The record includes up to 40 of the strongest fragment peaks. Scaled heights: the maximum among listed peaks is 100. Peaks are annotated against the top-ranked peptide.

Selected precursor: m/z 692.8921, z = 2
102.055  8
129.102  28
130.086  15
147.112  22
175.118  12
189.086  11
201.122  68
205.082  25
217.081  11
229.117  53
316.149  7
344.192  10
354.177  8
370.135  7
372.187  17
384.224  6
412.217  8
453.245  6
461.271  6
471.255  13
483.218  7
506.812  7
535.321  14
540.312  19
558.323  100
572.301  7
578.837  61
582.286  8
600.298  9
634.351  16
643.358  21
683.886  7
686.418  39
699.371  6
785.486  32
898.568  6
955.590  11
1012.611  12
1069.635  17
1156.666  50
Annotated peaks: 147.112 y1 +K; 461.271 y5; 558.323 y6 +P; 686.418 y7 +K; 785.486 y8 +V; 898.568 y9 +L; 955.590 y10 +G; 1012.611 y11 +G; 506.812 y11++; 1069.635 y12 +G; 535.321 y12++; 1156.666 y13 +S; 578.837 y13++; 643.358 y14++ +E; 229.117 b2 +VE; 316.149 b3 +S; 600.298 b7; 699.371 b8 +V; 129.102 y1-H2O; 130.086 y1-NH3; 540.312 y6-H2O; 634.351 y14-H2O++; 582.286 b7-H2O; 201.122 a2; 572.301 a7; 683.886 parent-H2O++; 189.086 int. ES-CO; 217.081 int. ES; 412.217 int. PGGSL; 102.055 imm(E)
Peptide candidates:
  VESGGGLVKPGGSLK	99%
Formula: C60H105N17O20 | Calculated monoisotopic mass: 1383.7722 Da | Error: -1.8 ppm | Intensity explained: 86% | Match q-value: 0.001 | Observed mass: 1383.770 Da | Residues whose order the peaks leave open: G11-L14

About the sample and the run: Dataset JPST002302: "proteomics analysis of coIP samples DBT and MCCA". Species sampled: Mus musculus. Conditions of this sample: treatment: anti-MCCA antibody pull-down. Protease for the digest: trypsin. Note that the data were acquired on Q Exactive with HCD fragmentation.